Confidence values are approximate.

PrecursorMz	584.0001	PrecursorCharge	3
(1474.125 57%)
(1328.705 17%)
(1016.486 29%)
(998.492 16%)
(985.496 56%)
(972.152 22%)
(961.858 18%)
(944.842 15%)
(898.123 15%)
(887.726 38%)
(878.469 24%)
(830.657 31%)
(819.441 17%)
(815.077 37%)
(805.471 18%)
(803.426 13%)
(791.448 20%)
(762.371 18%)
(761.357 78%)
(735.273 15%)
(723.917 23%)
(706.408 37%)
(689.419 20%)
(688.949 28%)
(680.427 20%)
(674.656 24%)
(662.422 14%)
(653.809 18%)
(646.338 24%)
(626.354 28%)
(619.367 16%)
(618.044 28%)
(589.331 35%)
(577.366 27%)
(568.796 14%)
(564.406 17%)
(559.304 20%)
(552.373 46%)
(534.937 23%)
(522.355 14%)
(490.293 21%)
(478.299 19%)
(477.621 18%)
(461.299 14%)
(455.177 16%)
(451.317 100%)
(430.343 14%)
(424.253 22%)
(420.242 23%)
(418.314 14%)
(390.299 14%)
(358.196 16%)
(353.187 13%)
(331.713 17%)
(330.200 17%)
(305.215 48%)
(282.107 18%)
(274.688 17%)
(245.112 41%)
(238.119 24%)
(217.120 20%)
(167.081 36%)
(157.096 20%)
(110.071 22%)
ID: [TMTpro]-DPEDPSAVALK[TMTpro] (99%)
Molecular formula: C65[13C]14H130N14[15N]4O25
Intensity explained: 20%
Bond coverage: 6 of 10
Source protein: Phosphatidylinositol 4-kinase beta (PI4KB, Q9UBF8)
Order not shown by the fragments: P2-E3, P5-A7, V8-A9
Annotation:
y1	451.317
y2	564.406
b1	420.242
b3	646.338
b4	761.357
b7	1016.486
cleaved tag	305.215

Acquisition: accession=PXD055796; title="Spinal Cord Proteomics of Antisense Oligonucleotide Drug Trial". Species sampled: Homo sapiens. Sample conditions: run type: fraction series; material: spinal cord tissue; extract: high-pH reversed-phase peptide fraction; fraction: 57. The digestion used trypsin. Instrument and fragmentation method: Orbitrap Astral, HCD.